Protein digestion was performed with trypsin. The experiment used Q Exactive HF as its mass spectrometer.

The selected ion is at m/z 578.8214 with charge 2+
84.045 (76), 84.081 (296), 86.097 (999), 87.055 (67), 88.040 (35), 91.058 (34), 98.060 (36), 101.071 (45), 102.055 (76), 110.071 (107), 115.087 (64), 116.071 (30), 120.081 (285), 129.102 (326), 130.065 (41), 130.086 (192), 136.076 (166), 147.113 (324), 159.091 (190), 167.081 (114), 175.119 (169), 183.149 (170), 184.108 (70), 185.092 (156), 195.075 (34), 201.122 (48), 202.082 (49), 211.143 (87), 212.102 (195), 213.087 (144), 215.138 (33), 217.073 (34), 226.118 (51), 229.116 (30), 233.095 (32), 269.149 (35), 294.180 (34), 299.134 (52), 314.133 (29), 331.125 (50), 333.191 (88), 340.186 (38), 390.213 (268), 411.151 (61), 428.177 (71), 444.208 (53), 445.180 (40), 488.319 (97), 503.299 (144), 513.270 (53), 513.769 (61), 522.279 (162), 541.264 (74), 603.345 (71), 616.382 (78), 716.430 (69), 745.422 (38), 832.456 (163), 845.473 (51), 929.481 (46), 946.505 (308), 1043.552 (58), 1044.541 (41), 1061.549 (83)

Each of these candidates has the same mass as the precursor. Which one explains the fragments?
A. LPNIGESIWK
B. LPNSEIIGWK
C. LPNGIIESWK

B

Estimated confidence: 99%
Peak annotations:
mz,ion
84.045,imm(E-H2O)
84.081,imm(K-NH3)
86.097,imm(L/I)
87.055,imm(N)
102.055,imm(E)
129.102,y1-H2O+
130.086,y1-NH3+
147.113,y1+
159.091,imm(W)
183.149,a2+
184.108,int. PN-CO
202.082,int. NS
211.143,b2+
212.102,int. PN
299.134,int. PNS
331.125,int. NSE
333.191,y2+
390.213,y3+
428.177,int. PNSE
444.208,int. NSEI
503.299,y4+
513.270,y9-H2O++
513.769,y9-NH3++
522.279,y9++
541.264,b5+
616.382,y5+
745.422,y6+
832.456,y7+
929.481,y8-NH3+
946.505,y8+
1043.552,y9+